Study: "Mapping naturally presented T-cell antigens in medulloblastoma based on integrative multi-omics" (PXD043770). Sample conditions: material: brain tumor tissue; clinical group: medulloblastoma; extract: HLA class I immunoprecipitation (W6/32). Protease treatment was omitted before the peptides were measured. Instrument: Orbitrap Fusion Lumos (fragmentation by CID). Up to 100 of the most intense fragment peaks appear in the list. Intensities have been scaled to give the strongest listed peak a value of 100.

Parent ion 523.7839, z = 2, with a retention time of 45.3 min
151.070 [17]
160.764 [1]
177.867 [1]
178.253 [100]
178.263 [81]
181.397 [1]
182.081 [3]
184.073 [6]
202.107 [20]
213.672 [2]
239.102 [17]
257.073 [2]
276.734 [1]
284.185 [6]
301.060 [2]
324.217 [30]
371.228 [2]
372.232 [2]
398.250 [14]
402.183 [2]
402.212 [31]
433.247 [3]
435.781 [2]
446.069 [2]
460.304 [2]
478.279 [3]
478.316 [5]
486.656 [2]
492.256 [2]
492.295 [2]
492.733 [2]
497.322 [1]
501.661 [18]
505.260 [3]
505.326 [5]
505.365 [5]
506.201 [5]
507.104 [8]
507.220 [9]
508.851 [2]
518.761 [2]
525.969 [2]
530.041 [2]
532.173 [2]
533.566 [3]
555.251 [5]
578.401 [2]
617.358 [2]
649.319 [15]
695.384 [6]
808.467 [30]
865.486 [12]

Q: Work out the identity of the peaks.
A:
y(1) +Y: 182.081
y(2) +G: 239.102
y(6): 649.319
b(3) +RQI: 398.250
b(6) +PEA: 695.384
b(7) +L: 808.467
b(8) +G: 865.486
b(8)^2: 433.247
b(4)-NH3: 478.279

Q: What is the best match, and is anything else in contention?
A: RQIPEALGY
Assignment confidence: fairly high
Other candidates: none

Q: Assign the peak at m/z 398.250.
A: m/z 398.250 is b(3): the first 3 residues (RQI), charge 1+.

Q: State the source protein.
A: Tetratricopeptide repeat protein 7B (TTC7B, Q86TV6), residues 529 to 537.

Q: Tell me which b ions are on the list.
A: b3, b6, b7 and b8.

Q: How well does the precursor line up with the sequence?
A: theoretical_mz=523.7851; error=-2.3 ppm.